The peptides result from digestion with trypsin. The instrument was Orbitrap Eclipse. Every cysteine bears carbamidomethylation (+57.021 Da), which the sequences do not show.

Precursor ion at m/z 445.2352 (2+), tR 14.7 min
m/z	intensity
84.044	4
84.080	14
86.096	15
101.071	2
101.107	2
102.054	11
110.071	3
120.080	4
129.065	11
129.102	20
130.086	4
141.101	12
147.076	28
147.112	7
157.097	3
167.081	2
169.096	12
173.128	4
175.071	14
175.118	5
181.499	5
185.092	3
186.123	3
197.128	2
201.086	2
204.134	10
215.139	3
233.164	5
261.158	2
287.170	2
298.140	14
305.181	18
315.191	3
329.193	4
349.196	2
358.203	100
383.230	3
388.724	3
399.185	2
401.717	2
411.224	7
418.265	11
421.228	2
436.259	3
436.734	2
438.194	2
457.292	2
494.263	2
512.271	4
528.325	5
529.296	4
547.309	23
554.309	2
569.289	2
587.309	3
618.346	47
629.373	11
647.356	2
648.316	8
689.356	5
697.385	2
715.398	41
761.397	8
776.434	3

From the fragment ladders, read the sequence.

Precursor neutral mass is 888.456 Da (m/z 445.2352, charge state 2+).

y ladder from the C-terminus, baseline water + proton = 19.018:
y1 147.112: +128.094 = K
y2 204.134: +57.022 = G
y3 305.181: +101.047 = T
y4 418.265: +113.084 = L/I
y5 547.309: +129.044 = E
y6 618.346: +71.037 = A
y7 715.398: +97.052 = P
Difference between MH+ and the last y ion: 174.07 = a mass that would fit S + S

So far the sequence reads (174.07 Da)PAELTGK, with masses in place of the unread parts. L = Leu or Ile.

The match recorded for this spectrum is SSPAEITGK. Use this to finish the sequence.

SS weighs 174.064, for the gap of 174.07.
The whole peptide comes to 888.455 Da, against 888.456 measured.

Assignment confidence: 0.99
Ion assignments:
m/z 84.044: imm. E-H2O
m/z 84.080: imm. K-NH3
m/z 86.096: imm. L/I
m/z 101.107: imm. K
m/z 102.054: imm. E
m/z 129.102: y1-H2O
m/z 130.086: y1-NH3
m/z 141.101: internal PA-CO
m/z 147.076: a2
m/z 147.112: y1
m/z 157.097: internal SP-CO
m/z 167.081: internal SP-H2O
m/z 169.096: internal PA
m/z 175.071: b2
m/z 185.092: internal SP
m/z 186.123: y2-H2O
m/z 197.128: internal IT-H2O
m/z 201.086: internal AE
m/z 204.134: y2
m/z 215.139: internal IT
m/z 287.170: y3-H2O
m/z 298.140: internal PAE
m/z 305.181: y3
m/z 349.196: y7-H2O^2+
m/z 358.203: y7^2+
m/z 401.717: y8^2+
m/z 411.224: internal PAEI
m/z 418.265: y4
m/z 512.271: internal PAEIT
m/z 529.296: y5-H2O
m/z 547.309: y5
m/z 569.289: internal PAEITG
m/z 618.346: y6
m/z 697.385: y7-H2O
m/z 715.398: y7